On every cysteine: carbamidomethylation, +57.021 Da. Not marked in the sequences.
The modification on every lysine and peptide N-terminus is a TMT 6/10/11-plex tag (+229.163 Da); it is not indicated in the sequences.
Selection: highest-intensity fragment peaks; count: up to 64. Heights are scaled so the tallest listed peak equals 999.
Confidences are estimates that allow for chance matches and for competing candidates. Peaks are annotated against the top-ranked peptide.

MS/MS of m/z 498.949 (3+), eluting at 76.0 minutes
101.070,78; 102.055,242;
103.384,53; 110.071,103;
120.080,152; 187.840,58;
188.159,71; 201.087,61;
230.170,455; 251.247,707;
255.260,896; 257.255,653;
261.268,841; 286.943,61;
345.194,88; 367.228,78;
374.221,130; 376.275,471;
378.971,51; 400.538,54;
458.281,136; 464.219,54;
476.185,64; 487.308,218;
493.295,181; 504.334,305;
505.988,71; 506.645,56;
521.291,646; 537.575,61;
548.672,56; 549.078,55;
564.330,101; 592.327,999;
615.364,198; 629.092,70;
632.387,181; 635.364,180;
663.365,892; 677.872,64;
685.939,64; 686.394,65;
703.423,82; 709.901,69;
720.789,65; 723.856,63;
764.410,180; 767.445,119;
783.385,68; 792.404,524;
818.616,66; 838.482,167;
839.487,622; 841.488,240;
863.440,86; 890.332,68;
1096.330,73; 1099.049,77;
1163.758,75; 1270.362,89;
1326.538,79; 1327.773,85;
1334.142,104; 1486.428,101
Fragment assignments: 376.275 y1, 504.334 y2, 632.387 y3, 703.423 y4, 374.221 b2, 521.291 b3, 592.327 b4, 663.365 b5, 792.404 b6, 863.440 b7, 487.308 y2-17, 615.364 y3-17, 686.394 y4-17, 493.295 a3, 564.330 a4, 635.364 a5, 764.410 a6, 101.070 immonium Q, 102.055 immonium E, 120.080 immonium F, 230.170 whole tag
ID: SGFAAEAQQK, confident
Molecular formula: C60[13C]8H109N15[15N]2O20
Calculated monoisotopic mass: 1493.8244 Da
Bonds covered: 8 of 9
Species: Mytilus galloprovincialis
Observed mass: 1493.825 Da
Residues whose order the peaks leave open: S1-G2

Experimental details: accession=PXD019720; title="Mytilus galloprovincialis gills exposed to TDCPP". Derived from Mytilus galloprovincialis. Recorded for this sample: run type: fraction series; material: gills; mixed conditions: control, solvent control (acetone) and TDCPP 10 µg/L at 7 and 28 days; extract: high pH reversed-phase peptide fraction; fraction: fraction 4. Protease used: trypsin. Instrument used: LTQ Orbitrap Elite.